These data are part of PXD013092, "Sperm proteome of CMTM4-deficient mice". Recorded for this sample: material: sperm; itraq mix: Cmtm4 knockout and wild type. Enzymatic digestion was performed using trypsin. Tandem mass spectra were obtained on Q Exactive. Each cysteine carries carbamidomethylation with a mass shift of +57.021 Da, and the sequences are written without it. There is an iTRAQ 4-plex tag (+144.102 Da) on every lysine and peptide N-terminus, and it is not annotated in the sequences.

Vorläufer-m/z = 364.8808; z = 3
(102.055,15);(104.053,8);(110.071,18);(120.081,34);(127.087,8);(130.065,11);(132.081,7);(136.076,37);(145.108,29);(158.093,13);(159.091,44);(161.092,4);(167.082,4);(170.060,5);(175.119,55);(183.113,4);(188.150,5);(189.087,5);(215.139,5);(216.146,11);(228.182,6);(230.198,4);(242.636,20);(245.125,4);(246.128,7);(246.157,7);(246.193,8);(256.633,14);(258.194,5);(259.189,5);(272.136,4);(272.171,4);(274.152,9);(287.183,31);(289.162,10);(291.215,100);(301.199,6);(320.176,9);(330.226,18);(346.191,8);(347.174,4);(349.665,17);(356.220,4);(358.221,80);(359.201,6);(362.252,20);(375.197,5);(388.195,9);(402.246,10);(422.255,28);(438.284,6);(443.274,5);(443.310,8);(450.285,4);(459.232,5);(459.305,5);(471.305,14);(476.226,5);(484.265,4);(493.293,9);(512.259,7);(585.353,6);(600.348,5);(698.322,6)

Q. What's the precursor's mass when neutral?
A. Applying (m/z − 1.00728) × 3 yields 1091.621 Da.

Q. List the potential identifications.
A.
#1 AAALEAMK	99%

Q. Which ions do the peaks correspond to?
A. 102.055: immonium E, 104.053: immonium M, 145.108: tag ion, 188.150: a1, 216.146: b1, 259.189: a2, 287.183: b2, 291.215: y1, 330.226: a3, 358.221: b3, 422.255: y2, 443.310: a4, 471.305: b4, 493.293: y3, 600.348: b5

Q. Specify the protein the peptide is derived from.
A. Stress-induced-phosphoprotein 1 (Stip1, Q60864), residues 435 to 442.

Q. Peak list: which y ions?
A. y1, y2 and y3.